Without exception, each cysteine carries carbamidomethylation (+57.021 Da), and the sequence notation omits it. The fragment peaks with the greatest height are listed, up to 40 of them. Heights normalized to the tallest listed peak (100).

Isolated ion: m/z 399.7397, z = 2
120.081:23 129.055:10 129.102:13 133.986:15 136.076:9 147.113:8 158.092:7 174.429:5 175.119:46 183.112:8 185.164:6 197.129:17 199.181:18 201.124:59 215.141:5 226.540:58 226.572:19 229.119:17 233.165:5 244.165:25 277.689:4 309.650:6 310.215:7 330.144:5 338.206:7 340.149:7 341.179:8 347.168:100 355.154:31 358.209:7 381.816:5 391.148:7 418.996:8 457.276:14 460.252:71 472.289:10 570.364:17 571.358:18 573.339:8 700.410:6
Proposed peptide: DLLVNPK
Est. probability: 50%
Competing matches: DIIVNPK (prob. 50%)
Mass alone cannot separate the I and L versions.
Observed mass: 797.465 Da
Ion assignments under the best match:
120.081 23 ?
129.055 10 ?
129.102 13 y1-H2O
133.986 15 ?
136.076 9 ?
147.113 8 y1
158.092 7 ?
174.429 5 ?
175.119 46 ?
183.112 8 ?
185.164 6 ?
197.129 17 ?
199.181 18 ?
201.124 59 a2
215.141 5 ?
226.540 58 ?
226.572 19 ?
229.119 17 b2
233.165 5 ?
244.165 25 y2
277.689 4 ?
309.650 6 ?
310.215 7 ?
330.144 5 ?
338.206 7 ?
340.149 7 ?
341.179 8 y3-NH3
347.168 100 ?
355.154 31 ?
358.209 7 y3
381.816 5 ?
391.148 7 ?
418.996 8 ?
457.276 14 y4
460.252 71 ?
472.289 10 ?
570.364 17 y5
571.358 18 ?
573.339 8 ?
700.410 6 ?

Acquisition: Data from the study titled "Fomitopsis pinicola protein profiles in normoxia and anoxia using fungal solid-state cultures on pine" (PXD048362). The biological material was derived from Fomitopsis pinicola. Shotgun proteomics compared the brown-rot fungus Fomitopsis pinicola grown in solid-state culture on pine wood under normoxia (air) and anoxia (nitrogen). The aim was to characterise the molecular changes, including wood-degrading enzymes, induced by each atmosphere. The peptides come from proteins digested with trypsin. Instrument for these spectra: Orbitrap Exploris 480.